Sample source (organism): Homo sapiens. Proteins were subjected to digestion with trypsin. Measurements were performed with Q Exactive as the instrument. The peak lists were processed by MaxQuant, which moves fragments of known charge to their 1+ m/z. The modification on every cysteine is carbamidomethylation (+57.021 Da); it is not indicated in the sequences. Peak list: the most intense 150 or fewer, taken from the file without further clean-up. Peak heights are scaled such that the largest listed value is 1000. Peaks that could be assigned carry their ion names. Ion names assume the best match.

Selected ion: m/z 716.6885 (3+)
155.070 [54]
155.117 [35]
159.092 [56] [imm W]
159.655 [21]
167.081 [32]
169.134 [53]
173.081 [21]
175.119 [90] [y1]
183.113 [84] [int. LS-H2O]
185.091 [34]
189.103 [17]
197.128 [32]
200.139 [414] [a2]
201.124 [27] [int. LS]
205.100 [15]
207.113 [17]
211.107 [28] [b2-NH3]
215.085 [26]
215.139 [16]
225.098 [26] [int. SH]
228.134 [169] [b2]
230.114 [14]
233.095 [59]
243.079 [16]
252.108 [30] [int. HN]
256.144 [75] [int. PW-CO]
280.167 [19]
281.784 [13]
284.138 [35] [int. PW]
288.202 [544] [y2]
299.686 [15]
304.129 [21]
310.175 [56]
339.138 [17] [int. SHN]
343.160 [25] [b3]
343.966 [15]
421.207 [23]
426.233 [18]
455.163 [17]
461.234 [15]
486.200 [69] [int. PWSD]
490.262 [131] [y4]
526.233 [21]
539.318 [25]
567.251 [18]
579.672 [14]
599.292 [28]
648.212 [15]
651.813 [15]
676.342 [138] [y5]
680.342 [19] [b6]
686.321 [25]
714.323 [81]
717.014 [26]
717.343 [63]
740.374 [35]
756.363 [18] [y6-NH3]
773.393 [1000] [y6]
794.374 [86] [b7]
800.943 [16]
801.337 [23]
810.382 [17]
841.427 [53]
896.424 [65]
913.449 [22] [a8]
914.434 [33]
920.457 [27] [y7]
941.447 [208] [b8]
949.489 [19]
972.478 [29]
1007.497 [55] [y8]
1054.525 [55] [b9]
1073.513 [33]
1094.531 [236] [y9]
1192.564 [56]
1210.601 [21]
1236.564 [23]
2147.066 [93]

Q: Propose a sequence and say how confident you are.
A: NLDLSHNFISSFPWSDLR, 99%